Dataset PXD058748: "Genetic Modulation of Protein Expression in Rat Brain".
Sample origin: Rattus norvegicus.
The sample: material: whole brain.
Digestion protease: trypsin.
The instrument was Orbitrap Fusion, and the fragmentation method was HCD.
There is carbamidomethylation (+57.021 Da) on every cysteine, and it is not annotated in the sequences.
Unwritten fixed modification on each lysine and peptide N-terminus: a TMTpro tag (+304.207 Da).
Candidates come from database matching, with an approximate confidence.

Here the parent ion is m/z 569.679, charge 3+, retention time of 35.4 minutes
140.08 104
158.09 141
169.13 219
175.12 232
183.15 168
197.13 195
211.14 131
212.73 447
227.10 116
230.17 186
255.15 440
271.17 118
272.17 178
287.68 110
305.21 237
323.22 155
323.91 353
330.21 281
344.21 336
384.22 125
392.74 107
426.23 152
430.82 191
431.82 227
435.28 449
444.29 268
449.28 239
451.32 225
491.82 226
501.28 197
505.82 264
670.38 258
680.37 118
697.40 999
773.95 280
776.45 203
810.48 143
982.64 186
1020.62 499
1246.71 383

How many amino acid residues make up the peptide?
It contains 12 residues.

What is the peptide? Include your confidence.
* RPEPIIPVTQPR [near certain]

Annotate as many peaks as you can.
158.09 [y1-NH3], 169.13 [internal-PV-CO], 175.12 [y1], 183.15 [internal-PI-CO], 197.13 [internal-PV], 211.14 [internal-PI], 227.10 [internal-PE], 255.15 [y2-NH3], 271.17 [b2-NH3++], 272.17 [y2], 305.21 [cleaved tag], 344.21 [b3++], 384.22 [b4-NH3++], 392.74 [b4++], 426.23 [internal-PVTQ], 449.28 [b5++], 501.28 [y4], 505.82 [b6++], 670.38 [b3-NH3], 680.37 [y6-NH3], 697.40 [y6], 810.48 [y7], 1020.62 [y9], 1246.71 [y11]

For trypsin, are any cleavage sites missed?
No site was missed.

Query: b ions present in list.
b3, b4, b5 and b6.

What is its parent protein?
Symplekin scaffold protein (Sympk, A0A0G2K1E5), residues 640 to 651.

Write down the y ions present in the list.
y1, y2, y4, y6, y7, y9 and y11.